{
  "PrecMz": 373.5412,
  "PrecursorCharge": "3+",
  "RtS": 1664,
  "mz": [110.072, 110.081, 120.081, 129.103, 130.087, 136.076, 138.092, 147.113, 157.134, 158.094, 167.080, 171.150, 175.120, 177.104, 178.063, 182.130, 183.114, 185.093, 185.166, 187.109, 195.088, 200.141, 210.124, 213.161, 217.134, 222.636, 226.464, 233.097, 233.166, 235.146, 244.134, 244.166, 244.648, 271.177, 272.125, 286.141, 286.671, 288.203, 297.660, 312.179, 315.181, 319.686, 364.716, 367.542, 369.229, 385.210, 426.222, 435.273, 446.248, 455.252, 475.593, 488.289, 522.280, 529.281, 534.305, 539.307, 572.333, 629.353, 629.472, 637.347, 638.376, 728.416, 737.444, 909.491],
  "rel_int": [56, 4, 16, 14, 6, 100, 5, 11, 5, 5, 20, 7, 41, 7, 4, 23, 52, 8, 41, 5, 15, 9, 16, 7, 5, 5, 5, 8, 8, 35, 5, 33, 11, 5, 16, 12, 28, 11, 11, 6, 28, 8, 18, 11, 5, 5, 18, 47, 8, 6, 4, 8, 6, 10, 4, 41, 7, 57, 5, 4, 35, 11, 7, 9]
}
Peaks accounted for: y1 175.120, y2 288.203, y3 435.273, y4 572.333, y4++ 286.671, y5 629.353, y5++ 315.181, y6++ 364.716, y7++ 446.248, y1-NH3 158.094, y2-NH3 271.177, b2-H2O 210.124, b5-H2O 529.281, a2 200.141, precursor-H2O+++ 367.542, internal GH 195.088, Imm-H 110.072, Imm-F 120.081, Imm-Y 136.076
Top hit: QVYVGHFLR - 0.95
Modifications: none
Elemental formula: C53H79N15O12
Calculated mass: 1117.6033 Da
Error: -1.3 ppm
Measured neutral mass: 1117.602 Da
Order not fixed by the main ion series: Q1-V2

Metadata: Digestion of the proteins employed trypsin. Fragmentation by HCD.